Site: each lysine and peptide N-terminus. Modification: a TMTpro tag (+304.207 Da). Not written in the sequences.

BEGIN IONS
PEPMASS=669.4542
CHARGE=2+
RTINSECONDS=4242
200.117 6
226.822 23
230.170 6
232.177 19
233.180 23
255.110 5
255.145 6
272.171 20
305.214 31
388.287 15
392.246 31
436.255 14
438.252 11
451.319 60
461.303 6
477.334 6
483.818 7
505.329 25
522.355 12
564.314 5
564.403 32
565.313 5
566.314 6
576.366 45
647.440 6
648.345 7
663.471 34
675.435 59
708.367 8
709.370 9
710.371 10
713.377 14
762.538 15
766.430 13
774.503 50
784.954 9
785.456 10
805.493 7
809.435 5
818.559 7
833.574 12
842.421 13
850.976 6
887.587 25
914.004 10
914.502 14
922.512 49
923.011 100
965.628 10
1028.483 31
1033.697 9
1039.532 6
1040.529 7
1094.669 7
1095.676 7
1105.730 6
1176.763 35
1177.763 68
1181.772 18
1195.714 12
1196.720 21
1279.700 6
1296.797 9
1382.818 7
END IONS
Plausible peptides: {"SLAVVIK": "moderate", "SLAVVLK": "very low"}
The sequence fits with Ile and with Leu.
What each peak is (top candidate):
451.32,y(1)
564.40,y(2)
663.47,y(3)
762.54,y(4)
833.57,y(5)
392.25,b(1)
505.33,b(2)
576.37,b(3)
675.44,b(4)
774.50,b(5)
887.59,b(6)
477.33,a(2)
647.44,a(4)
305.21,cleaved tag

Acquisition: Cleaved with trypsin. Recorded on Orbitrap Fusion Lumos.